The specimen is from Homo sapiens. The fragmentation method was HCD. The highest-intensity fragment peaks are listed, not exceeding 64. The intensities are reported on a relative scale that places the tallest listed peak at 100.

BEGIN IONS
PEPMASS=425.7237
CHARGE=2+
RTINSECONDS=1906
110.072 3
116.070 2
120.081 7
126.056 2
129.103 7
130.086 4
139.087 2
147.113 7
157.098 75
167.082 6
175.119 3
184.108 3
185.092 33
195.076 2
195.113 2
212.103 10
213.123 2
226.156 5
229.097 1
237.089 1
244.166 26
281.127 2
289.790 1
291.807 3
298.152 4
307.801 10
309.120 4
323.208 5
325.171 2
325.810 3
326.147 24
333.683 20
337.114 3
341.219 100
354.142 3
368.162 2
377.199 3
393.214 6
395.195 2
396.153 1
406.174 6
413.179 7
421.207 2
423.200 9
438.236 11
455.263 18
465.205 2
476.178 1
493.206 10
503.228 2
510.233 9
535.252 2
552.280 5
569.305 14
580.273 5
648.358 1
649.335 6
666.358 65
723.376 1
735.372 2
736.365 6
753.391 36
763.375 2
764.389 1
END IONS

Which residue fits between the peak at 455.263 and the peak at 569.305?
The residue matching the gap of 114.042 is asparagine (N), residue mass 114.043.

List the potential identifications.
{"PSPNNPPK": "99%"}

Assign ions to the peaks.
147.113,y1
244.166,y2
341.219,y3
455.263,y4
569.305,y5
666.358,y6
333.683,y6^2+
753.391,y7
377.199,y7^2+
185.092,b2
510.233,b5
129.103,y1-H2O
130.086,y1-NH3
226.156,y2-H2O
323.208,y3-H2O
438.236,y4-NH3
552.280,y5-NH3
649.335,y6-NH3
325.171,y6-NH3^2+
736.365,y7-NH3
167.082,b2-H2O
493.206,b5-NH3
157.098,a2
184.108,PN-CO internal
195.113,PP internal
212.103,PN internal
326.147,PNN internal
413.179,SPNN internal
423.200,PNNP internal

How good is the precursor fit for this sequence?
Error -1.9 ppm vs. calculated m/z 425.7245.

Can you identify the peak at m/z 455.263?
m/z: 455.263 | Ion: y4 | Description: the last 4 residues (NPPK), charge 1+

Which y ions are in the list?
y1, y2, y3, y4, y5, y6 and y7.

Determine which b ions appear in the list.
b2 and b5.